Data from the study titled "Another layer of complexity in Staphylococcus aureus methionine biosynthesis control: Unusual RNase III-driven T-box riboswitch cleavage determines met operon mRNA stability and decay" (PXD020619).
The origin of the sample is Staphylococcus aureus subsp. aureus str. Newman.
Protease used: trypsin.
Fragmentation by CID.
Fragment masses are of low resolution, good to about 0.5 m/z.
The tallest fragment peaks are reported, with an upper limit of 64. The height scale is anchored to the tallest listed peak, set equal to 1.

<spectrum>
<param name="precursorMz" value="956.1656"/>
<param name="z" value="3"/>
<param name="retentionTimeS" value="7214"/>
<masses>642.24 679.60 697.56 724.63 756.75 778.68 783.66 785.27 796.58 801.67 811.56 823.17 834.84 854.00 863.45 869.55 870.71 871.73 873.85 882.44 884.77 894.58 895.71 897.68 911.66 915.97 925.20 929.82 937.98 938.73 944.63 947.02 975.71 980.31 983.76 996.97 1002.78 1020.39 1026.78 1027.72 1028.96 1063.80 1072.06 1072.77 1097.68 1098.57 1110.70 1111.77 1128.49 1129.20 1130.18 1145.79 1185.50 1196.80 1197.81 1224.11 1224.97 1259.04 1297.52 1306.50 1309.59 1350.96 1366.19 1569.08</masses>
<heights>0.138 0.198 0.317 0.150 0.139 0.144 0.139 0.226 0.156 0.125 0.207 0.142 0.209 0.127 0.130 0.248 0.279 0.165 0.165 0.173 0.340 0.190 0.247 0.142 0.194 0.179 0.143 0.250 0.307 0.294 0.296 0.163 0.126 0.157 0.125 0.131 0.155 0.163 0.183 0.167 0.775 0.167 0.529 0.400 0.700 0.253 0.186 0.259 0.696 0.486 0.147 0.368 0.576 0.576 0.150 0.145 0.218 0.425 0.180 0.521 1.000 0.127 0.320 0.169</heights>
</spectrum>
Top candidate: K[Label:13C(6)15N(2)]LTFIISPQWFTNHGLTNQNFDAR[Label:13C(6)15N(4)]
Confidence: 0.99
Runners-up: none found
Modifications: a heavy SILAC label on K1 and a heavy SILAC label on R24; Calculated monoisotopic mass: 2865.4681 Da; Precursor error: +2.4 ppm; Cleavages seen: 13 of 23; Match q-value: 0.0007; From protein: Protein DltD (dltD, A0A0H3K6Z5); Precursor neutral mass: 2865.475 Da
Peak annotations: [(1309.59, "y22^2+"), (1028.96, "y17^2+"), (1128.49, "y19^2+"), (1185.50, "y20^2+"), (1072.06, "y18^2+"), (1306.50, "b22^2+"), (1259.04, "y21^2+"), (1145.79, "y10"), (811.56, "b7"), (915.97, "y15^2+"), (947.02, "b16^2+"), (980.31, "y16^2+"), (724.63, "b6"), (823.17, "y14^2+"), (996.97, "b17^2+")]